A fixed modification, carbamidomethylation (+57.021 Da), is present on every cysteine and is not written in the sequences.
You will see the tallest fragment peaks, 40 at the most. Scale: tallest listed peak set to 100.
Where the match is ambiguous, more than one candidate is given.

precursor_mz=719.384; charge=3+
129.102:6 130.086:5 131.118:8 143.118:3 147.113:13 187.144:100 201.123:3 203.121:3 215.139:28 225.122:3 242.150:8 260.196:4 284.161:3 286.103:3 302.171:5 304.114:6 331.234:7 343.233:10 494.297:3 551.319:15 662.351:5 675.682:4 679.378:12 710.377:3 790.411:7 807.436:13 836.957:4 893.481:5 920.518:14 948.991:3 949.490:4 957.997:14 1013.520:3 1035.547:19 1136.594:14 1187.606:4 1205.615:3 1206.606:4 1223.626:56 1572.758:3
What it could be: {"LQENSQQNLSDRISSLPVK": "good, 90%"}
Mods: none
Protein match: Midasin (LOC113494871, A0A7E5VLK3)
Location: 2858-2876
Precursor neutral mass: 2155.130 Da
Order taken from the database: L1-Q2, N4-L9, S10-L16, P17-V18
Fragment assignments:
147.113 y(1)
343.233 y(3)
551.319 y(10) 2+
893.481 y(16) 2+
957.997 y(17) 2+
242.150 b(2)
129.102 y(1)-H2O
130.086 y(1)-NH3
948.991 y(17)-H2O 2+
949.490 y(17)-NH3 2+
1013.520 y(18)-NH3 2+
225.122 b(2)-NH3

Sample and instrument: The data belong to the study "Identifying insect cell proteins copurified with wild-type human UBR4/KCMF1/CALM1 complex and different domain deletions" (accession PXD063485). Taxon: Trichoplusia ni. Recorded for this sample: strain: High Five cells; material: purified recombinant human UBR4/KCMF1/CALM1 complex with copurified insect proteins; extract: HisTrap affinity and size-exclusion purification. The protein sample was treated with trypsin for digestion. Fragmentation: HCD; instrument: Orbitrap Exploris 480.